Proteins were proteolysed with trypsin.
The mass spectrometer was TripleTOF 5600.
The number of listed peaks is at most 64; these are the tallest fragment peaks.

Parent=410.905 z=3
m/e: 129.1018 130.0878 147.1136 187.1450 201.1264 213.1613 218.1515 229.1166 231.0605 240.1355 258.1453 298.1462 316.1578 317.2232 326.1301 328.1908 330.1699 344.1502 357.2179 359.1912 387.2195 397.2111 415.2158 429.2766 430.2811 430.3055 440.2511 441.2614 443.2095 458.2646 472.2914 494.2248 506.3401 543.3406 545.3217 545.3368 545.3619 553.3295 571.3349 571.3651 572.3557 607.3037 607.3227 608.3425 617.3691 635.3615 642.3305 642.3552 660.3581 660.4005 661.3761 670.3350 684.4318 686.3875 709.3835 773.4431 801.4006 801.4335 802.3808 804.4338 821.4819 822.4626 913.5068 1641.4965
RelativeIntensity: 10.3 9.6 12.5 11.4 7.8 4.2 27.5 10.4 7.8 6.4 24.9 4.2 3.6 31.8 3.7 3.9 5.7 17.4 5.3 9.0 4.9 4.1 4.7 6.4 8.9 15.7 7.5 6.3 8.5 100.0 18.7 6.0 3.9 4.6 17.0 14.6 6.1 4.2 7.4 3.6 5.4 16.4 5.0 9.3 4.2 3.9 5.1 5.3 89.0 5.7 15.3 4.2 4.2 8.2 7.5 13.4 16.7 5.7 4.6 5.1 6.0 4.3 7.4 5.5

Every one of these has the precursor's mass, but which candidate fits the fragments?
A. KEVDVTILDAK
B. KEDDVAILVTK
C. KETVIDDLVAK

C, which is KETVIDDLVAK. Matching the b and y ions to the spectrum gives 5 for A, 2 for B and 13 for C.

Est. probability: 0.99
Fragment assignments:
m/z 458.2646: b4
m/z 660.3581: y6
m/z 317.2232: y3
m/z 218.1515: y2
m/z 258.1453: b2
m/z 801.4006: b7
m/z 430.3055: y4
m/z 545.3368: y5
m/z 773.4431: y7
m/z 147.1136: y1
m/z 129.1018: y1-H2O
m/z 130.0878: y1-NH3
m/z 359.1912: b3
m/z 231.0605: DD internal
m/z 201.1264: y2-NH3
m/z 440.2511: b4-H2O
m/z 571.3349: b5
m/z 240.1355: b2-H2O
m/z 330.1699: ETV internal
m/z 642.3552: y6-H2O
m/z 387.2195: y7++
m/z 213.1613: VI internal
m/z 553.3295: b5-H2O
m/z 328.1908: VID internal